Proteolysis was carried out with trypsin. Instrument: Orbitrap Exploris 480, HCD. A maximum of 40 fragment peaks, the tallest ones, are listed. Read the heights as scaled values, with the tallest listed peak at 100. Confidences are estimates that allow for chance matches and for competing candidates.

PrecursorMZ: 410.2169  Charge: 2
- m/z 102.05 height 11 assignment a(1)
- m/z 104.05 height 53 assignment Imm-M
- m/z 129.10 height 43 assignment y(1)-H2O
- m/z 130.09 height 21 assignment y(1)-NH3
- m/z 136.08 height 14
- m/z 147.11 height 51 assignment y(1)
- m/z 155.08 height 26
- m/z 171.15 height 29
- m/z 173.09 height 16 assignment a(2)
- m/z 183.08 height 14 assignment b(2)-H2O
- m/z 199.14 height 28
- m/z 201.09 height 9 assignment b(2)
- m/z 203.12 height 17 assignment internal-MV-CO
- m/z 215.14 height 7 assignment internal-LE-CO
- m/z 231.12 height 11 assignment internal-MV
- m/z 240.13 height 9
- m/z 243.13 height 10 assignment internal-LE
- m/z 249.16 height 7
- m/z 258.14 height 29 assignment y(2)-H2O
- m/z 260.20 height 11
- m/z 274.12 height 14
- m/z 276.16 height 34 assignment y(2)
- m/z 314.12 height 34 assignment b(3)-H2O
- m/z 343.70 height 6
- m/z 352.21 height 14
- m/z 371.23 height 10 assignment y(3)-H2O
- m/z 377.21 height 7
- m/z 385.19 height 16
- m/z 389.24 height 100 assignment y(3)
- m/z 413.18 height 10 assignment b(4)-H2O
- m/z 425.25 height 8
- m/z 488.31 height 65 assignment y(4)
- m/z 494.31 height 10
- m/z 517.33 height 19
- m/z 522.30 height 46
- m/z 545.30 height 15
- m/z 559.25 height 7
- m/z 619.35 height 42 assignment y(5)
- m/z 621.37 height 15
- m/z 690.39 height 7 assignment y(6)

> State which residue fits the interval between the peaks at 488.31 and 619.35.
Peak-to-peak difference 131.04; matches methionine (M), residue mass 131.04.

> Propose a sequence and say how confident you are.
EAMVLEK
P(correct): 0.99

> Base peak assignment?
The signal at m/z 389.24 corresponds to y(3), namely the last 3 residues (LEK), charge 1+.

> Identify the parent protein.
Dihydrolipoyl dehydrogenase (Amuc_1689, B2UM63), residues 164 to 170.